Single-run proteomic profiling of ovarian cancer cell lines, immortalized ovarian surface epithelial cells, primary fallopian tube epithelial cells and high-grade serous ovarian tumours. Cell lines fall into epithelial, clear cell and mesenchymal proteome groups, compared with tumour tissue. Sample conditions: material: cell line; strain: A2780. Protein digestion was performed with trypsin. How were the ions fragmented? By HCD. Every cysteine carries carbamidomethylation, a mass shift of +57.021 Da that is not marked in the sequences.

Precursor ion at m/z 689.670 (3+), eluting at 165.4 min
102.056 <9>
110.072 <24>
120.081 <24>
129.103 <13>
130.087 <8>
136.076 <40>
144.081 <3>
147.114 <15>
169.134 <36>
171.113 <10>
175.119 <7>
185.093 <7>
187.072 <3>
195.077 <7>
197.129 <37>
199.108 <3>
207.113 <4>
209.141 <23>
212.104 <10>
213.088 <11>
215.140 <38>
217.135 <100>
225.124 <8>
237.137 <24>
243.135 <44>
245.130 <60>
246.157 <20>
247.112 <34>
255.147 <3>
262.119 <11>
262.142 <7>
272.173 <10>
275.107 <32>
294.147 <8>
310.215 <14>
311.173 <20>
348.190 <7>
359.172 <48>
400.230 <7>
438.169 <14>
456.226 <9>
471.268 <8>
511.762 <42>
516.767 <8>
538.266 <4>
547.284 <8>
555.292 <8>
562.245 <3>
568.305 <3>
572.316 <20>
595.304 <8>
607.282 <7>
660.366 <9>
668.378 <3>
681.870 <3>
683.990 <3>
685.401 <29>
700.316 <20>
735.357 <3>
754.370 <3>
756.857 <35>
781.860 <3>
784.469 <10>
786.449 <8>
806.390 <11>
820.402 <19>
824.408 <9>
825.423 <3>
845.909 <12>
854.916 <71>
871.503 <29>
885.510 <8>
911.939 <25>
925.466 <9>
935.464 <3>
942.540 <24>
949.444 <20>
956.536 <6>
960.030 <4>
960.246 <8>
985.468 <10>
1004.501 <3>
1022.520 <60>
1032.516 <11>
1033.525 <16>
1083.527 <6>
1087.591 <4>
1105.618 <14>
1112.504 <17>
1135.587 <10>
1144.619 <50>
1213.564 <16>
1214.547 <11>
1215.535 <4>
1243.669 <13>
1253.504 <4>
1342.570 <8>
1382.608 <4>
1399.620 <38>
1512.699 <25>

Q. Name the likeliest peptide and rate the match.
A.
- PFNPVLGETYECIREDK 99%

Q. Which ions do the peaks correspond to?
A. y1 = 147.114, y2 = 262.142, y4 = 547.284, y5 = 660.366, y6 = 820.402, y7 = 949.444, y8 = 1112.504, y9 = 1213.564, y9++ = 607.282, y11 = 1399.620, y11++ = 700.316, y12 = 1512.699, y12++ = 756.857, y13++ = 806.390, y14++ = 854.916, y15++ = 911.939, y16++ = 985.468, b2 = 245.130, b3 = 359.172, b4 = 456.226, b5 = 555.292, b6 = 668.378, y1-H2O = 129.103, y1-NH3 = 130.087, y11-NH3 = 1382.608, y14-H2O++ = 845.909, b5-NH3 = 538.266, a2 = 217.135, precursor-NH3+++ = 683.990, int PV-CO = 169.134, int LG = 171.113, int GE = 187.072, int PV = 197.129, int NP = 212.104, int FN = 262.119, int PVL = 310.215, int NPV = 311.173, E immonium = 102.056, F immonium = 120.081, Y immonium = 136.076

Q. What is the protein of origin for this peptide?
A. Oxysterol-binding protein-related protein 3 (OSBPL3, Q9H4L5), residues 604 to 620; number of other genes with the same peptide: 1.